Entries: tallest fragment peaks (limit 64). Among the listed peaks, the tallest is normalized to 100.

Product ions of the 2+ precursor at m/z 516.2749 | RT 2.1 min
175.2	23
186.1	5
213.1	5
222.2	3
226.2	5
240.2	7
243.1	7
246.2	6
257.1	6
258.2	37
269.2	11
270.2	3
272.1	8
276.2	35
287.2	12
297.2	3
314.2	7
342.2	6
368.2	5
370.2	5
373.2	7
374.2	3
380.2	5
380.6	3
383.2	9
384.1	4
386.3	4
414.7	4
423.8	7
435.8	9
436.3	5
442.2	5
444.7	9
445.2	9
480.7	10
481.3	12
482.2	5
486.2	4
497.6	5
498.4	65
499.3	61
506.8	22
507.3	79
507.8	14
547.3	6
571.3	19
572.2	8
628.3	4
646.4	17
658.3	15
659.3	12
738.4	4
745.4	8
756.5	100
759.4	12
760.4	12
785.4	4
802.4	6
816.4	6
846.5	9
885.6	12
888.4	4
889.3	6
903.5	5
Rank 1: ANTVVRDEK, probability 99%
Theoretical neutral mass: 1030.5407 Da; Precursor error: -5.3 ppm; Explained intensity: 43%; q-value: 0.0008; Source protein: ADF-H domain-containing protein (AB1Y20_016788, A0AB34IB35); Neutral mass: 1030.535 Da; Residues the ladder does not order: A1-N2, R6-D7
Annotation: {"276.2": "y2", "547.3": "y4", "646.4": "y5", "745.4": "y6", "846.5": "y7", "423.8": "y7^2+", "186.1": "b2", "287.2": "b3", "386.3": "b4", "756.5": "b7", "885.6": "b8", "258.2": "y2-18", "628.3": "y5-18", "269.2": "b3-18", "368.2": "b4-18", "738.4": "b7-18", "507.3": "parent-18^2+"}

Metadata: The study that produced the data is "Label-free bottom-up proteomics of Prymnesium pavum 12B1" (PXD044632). Organism of origin: Prymnesium parvum. Sample conditions: strain: 12B1; material: lyophilized cell pellet; extract: tryptic peptides (urea/SDS lysate). Enzymatic digestion was performed using trypsin. Tandem mass spectra were obtained on Orbitrap Fusion by means of CID fragmentation. Fragment masses are of low resolution, good to about 0.5 m/z.